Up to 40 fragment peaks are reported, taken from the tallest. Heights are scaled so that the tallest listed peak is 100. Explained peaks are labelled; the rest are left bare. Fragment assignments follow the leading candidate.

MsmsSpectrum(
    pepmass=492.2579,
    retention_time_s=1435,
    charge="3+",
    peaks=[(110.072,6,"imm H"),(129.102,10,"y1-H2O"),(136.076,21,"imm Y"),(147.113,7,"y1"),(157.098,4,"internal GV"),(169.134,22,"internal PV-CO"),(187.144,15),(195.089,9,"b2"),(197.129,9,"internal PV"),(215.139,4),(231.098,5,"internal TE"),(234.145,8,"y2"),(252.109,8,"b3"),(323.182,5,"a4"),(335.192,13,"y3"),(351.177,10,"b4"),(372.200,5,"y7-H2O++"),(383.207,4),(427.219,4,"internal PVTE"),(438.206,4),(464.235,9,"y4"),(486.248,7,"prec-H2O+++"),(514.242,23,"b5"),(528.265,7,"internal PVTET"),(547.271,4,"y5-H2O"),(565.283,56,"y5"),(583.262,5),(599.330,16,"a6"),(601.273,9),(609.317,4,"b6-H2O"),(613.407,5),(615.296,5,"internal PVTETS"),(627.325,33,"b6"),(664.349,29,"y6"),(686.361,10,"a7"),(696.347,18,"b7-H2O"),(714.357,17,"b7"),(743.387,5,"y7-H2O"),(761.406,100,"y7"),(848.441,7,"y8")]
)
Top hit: GHGVYLSPVTETSK (almost certain, 99%)
Calculated monoisotopic mass: 1473.7464 Da
Intensity explained: 91%
Backbone bonds with an ion: 12 of 13
Protein match: fructose-bisphosphatase (SMACR_01121, A0A8S8ZS63)
Location: 281-294
Measured neutral mass: 1473.752 Da
Stretches of unproven order: G1-H2

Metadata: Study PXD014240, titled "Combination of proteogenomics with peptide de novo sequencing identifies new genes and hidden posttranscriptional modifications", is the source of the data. The sample originates from Sordaria macrospora. Recorded for this sample: strain: R19027 (wild type); genotype: wild type; genome: PRJNA391581; material: mycelium; time: 7 days; medium: BMM liquid medium; method: trypsin digestion, pH 8. The protease here was trypsin.